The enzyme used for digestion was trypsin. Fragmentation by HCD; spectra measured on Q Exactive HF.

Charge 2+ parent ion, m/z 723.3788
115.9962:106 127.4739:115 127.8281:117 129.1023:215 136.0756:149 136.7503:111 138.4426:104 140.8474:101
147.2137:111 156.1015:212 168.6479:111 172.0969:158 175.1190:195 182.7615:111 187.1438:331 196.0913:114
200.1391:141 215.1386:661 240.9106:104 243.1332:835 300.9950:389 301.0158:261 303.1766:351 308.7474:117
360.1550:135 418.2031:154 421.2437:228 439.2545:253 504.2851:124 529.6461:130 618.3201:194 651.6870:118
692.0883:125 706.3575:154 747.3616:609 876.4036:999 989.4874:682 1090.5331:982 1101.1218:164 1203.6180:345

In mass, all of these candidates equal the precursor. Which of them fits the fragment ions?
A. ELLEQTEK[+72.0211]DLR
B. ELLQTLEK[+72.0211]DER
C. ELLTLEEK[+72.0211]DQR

Answer: C (ELLTLEEK[+72.0211]DQR). Match counts for b and y ions: 4 for A, 4 for B and 10 for C.

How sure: fairly confident
Explained peaks:
| m/z | ion |
|---|---|
| 175.12 | y1 |
| 215.14 | a2 |
| 243.13 | b2 |
| 303.18 | y2 |
| 418.20 | y3 |
| 439.25 | b4-18 |
| 618.32 | y4 |
| 747.36 | y5 |
| 876.40 | y6 |
| 989.49 | y7 |
| 1090.53 | y8 |
| 1203.62 | y9 |